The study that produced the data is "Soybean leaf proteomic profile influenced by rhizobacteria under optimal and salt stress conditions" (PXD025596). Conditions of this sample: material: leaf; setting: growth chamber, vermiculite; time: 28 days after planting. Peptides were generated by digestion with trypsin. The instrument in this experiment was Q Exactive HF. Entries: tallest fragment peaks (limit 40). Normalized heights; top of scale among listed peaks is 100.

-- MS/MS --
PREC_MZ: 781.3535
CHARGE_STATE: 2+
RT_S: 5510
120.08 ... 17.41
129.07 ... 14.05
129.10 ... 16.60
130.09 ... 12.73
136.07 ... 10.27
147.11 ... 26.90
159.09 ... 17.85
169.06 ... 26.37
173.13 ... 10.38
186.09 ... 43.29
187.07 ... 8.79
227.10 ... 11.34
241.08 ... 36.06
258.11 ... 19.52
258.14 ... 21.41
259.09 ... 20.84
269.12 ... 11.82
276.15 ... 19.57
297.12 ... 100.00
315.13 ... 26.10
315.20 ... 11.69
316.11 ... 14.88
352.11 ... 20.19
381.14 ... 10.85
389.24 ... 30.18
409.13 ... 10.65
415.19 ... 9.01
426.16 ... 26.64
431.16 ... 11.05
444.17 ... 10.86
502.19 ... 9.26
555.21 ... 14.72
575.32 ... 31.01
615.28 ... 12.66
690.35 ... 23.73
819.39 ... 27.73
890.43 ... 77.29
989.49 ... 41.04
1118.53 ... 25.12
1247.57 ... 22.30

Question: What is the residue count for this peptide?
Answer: The peptide has 13 residues.

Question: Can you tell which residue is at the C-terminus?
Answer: Lysine [K].

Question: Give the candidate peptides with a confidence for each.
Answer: EGQEEVAEDWLEK (confidence 0.99)

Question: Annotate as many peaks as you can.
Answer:
- y1-H2O, 129.10
- y1-NH3, 130.09
- y1, 147.11
- immonium W, 159.09
- b2-H2O, 169.06
- internal-GQ, 186.09
- b2, 187.07
- internal-EE-H2O, 241.08
- internal-QE, 258.11
- y2-H2O, 258.14
- internal-EE, 259.09
- y2, 276.15
- b3-H2O, 297.12
- b3, 315.13
- internal-AED, 316.11
- y3, 389.24
- b4-H2O, 426.16
- internal-EDW, 431.16
- b4, 444.17
- internal-AEDW, 502.19
- b5-H2O, 555.21
- y4, 575.32
- y5, 690.35
- y6, 819.39
- y7, 890.43
- y8, 989.49
- y9, 1118.53
- y10, 1247.57

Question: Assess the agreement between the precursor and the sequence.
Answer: The calculated m/z is 781.3545, so the error is -1.2 ppm.